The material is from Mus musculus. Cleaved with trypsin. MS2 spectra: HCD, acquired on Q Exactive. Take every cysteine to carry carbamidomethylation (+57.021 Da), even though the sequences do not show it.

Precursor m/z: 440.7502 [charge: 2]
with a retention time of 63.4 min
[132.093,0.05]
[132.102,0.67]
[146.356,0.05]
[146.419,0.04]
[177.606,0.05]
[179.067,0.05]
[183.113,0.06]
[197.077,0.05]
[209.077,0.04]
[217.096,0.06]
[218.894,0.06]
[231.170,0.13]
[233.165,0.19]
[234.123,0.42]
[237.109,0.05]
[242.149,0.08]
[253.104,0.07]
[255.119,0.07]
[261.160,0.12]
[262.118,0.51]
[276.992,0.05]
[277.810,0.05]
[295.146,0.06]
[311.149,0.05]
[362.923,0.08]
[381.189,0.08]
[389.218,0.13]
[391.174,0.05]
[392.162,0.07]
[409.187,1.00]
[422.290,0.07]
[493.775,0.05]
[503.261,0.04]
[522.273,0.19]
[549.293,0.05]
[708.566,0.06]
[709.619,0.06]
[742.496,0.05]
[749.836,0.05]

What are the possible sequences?
NFFIQVL
Confidence: very likely, 95%

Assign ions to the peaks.
- y1, 132.102
- y2, 231.170
- b2, 262.118
- b3, 409.187
- b4, 522.273
- b3-H2O, 391.174
- b3-NH3, 392.162
- a2, 234.123
- a3, 381.189
- internal FI-CO, 233.165
- internal IQ, 242.149
- internal FI, 261.160
- internal FF, 295.146
- internal FIQ, 389.218

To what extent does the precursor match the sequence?
m/z (calc) = 440.7500; error = +0.5 ppm.

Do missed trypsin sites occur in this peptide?
Missed sites: 0.